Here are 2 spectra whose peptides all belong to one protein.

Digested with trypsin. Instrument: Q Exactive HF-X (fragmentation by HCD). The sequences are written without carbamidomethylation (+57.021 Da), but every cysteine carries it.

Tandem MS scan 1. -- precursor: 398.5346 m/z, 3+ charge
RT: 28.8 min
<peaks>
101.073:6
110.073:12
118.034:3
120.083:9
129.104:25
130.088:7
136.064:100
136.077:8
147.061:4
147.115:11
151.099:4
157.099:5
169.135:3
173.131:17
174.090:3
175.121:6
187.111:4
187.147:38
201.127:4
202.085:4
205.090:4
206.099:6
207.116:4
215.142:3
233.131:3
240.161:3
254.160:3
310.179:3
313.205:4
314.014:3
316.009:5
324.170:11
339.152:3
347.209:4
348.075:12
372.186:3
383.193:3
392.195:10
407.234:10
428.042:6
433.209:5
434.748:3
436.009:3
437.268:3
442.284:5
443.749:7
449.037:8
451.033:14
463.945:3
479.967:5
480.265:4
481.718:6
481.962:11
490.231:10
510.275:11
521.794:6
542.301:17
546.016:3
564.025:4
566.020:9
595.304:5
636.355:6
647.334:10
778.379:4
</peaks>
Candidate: TINSMHYTAR
Confidence in the match: 99%
Fragment annotation:
  110.07 H immonium
  136.08 Y immonium
  175.12 y1
  187.15 a2
  215.14 b2
  324.17 y5++
  347.21 y3
  433.21 y7++
  481.72 y8-NH3++
  490.23 y8++
  510.28 y4
  647.33 y5
  778.38 y6

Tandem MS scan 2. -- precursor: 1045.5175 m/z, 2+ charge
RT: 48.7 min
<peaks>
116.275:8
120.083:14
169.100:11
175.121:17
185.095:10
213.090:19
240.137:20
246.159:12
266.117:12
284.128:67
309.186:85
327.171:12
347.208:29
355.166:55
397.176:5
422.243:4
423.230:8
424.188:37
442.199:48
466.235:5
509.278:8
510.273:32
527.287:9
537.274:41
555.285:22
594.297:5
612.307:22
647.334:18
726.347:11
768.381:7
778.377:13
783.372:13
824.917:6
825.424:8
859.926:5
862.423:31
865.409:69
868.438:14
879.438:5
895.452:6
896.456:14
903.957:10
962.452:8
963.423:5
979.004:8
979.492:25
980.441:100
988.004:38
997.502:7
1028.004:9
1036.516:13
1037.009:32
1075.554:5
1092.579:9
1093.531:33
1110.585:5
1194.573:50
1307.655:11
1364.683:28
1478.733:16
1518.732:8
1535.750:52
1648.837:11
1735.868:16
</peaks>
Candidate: DPAASLGNGLTIN(deam)SMHYTAR
Confidence in the match: 99%
Fragment annotation:
  169.10 internal PA
  175.12 y1
  185.10 a2
  213.09 b2
  240.14 internal PAA
  246.16 y2
  266.12 b3-H2O
  284.13 b3
  327.17 a4
  347.21 y3
  355.17 b4
  424.19 b5-H2O
  442.20 b5
  510.27 y4
  527.29 a6
  537.27 b6-H2O
  555.29 b6
  594.30 b7-H2O
  612.31 b7
  647.33 y5
  726.35 b8
  768.38 y14++
  778.38 y6
  783.37 b9
  824.92 y15++
  825.42 y15++ 13C
  859.93 y16-NH3++
  865.41 y7
  868.44 y16++
  879.44 b10-NH3
  895.45 y17-NH3++
  896.46 b10
  903.96 y17++
  979.00 y19-H2O++
  979.49 b11-H2O
  980.44 y8
  988.00 y19++
  997.50 b11
  1036.52 precursor-H2O++
  1037.01 precursor-NH3++
  1092.58 b12-H2O
  1093.53 y9
  1110.59 b12
  1194.57 y10
  1307.66 y11
  1364.68 y12
  1478.73 y13
  1518.73 y14-NH3
  1535.75 y14
  1648.84 y15
  1735.87 y16

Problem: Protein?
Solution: Arginine deiminase (arcA, A0AAW9JM70, Carnobacterium maltaromaticum).

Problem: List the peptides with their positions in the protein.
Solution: DPAASLGNGLTINSMHYTAR (161-180), TINSMHYTAR (171-180).

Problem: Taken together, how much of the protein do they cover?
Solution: 5% coverage, from 20 of 412 residues.